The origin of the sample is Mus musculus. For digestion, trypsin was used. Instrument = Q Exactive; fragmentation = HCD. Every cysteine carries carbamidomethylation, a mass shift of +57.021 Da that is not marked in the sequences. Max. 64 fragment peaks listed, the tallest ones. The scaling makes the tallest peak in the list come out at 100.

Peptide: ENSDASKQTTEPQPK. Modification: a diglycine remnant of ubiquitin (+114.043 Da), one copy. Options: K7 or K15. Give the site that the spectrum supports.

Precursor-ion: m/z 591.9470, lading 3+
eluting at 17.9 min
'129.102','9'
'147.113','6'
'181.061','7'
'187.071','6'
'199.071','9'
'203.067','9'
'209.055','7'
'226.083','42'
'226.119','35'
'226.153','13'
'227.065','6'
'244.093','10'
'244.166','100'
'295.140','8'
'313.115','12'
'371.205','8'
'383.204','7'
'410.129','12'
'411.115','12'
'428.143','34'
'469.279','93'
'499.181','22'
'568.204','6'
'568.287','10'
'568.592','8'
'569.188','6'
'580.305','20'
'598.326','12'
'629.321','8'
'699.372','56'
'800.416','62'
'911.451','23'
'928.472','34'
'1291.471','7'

site: K7 | peptide: ENSDASK[+114.0429]QTTEPQPK. Supporting ion data: y2 at 244.166, y4 at 469.279 and y7 at 800.416. Fit: K7, not K15.

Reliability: 99%
Fragment matches:
147.11: y1
244.17: y2
469.28: y4
598.33: y5
699.37: y6
800.42: y7
928.47: y8
629.32: y10(2+)
244.09: b2
129.10: y1-18
226.15: y2-18
580.31: y5-18
911.45: y8-17
226.08: b2-18
227.07: b2-17
313.12: b3-18
428.14: b4-18
499.18: b5-18
187.07: internal DA
203.07: internal SD
226.12: internal PQ
371.21: internal K[+114.0429]Q